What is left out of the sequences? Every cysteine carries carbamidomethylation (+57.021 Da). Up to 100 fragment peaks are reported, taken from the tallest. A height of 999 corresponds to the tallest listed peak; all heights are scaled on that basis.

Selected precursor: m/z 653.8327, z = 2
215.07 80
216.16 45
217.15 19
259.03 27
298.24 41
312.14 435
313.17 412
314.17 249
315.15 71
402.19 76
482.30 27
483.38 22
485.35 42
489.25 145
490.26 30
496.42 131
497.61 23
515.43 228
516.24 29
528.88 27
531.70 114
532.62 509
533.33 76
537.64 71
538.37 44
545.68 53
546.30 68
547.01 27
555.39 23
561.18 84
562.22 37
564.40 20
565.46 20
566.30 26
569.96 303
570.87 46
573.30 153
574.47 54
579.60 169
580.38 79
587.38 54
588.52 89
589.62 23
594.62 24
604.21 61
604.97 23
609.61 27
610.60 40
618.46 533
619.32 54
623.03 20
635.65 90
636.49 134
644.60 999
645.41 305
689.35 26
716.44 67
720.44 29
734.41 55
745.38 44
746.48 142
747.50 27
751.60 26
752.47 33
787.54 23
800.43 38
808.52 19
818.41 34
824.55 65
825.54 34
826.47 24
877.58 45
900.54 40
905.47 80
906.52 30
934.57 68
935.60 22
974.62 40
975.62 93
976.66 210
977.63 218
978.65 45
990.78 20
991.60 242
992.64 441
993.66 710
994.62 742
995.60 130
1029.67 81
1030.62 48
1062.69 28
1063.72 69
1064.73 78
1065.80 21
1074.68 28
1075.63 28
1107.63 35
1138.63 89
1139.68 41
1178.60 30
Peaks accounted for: 489.25 y5 | 618.46 y6 | 746.48 y7 | 991.60 y10 | 496.42 y10++ | 1138.63 y11 | 569.96 y11++ | 561.18 b6 | 689.35 b7 | 818.41 b8 | 905.47 b9 | 215.07 y2-NH3 | 974.62 y10-NH3 | 298.24 b3-H2O | 800.43 b8-H2O | 644.60 prec-H2O++ | 490.26 y5 isotope | 562.22 b6 isotope | 619.32 y6 isotope | 747.50 y7 isotope | 906.52 b9 isotope | 1139.68 y11 isotope
Peptide: APFGGMKESGIGR
Confidence: high, 99%
Alternative assignments: nothing close
Chemical formula: C56H91N17O17S; Precursor error: +0.7 ppm; Cleavages seen: 6 of 12; Protein: Succinate-semialdehyde dehydrogenase [NADP(+)] (gabD, P94428); Position in protein: 430-442; Taxon: Bacillus subtilis; Observed mass: 1305.651 Da; Stretches of unproven order: A1-P2, G4-M6, G10-R13

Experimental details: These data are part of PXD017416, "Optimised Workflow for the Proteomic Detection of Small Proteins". Species: Bacillus subtilis subsp. subtilis str. 168. The sample: strain: 168 trp+; material: cells (intracellular proteins); extract: Arg-C digest; method: LTQ Orbitrap Elite, CID. Fragmentation by CID. Fragment masses are of low resolution, good to about 0.5 m/z.